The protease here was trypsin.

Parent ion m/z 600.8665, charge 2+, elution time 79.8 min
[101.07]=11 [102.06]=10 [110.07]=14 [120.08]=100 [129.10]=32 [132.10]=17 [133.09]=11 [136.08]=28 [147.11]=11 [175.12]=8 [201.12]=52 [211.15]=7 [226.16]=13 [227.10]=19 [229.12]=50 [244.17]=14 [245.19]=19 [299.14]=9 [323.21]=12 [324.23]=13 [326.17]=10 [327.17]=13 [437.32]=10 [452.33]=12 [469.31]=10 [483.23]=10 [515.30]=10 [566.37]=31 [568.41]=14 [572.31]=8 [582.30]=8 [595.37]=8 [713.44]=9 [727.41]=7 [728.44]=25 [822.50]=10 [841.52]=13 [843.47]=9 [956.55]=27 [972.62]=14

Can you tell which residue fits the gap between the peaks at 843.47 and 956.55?
They sit 113.08 apart, and that matches leucine or isoleucine (L/I) (residue mass 113.08).

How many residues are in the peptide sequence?
10 residues.

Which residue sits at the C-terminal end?
L/I (leucine or isoleucine).

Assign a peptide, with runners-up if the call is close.
VEFEKPLLLL [secure, 99%]

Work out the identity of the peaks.
102.06 [imm E], 120.08 [imm F], 132.10 [y1], 201.12 [a2], 211.15 [internal PL], 226.16 [internal KP], 229.12 [b2], 245.19 [y2], 324.23 [internal PLL], 437.32 [internal PLLL], 452.33 [internal KPLL], 568.41 [y5], 843.47 [b7], 956.55 [b8], 972.62 [y8]

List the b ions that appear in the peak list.
b2, b7 and b8.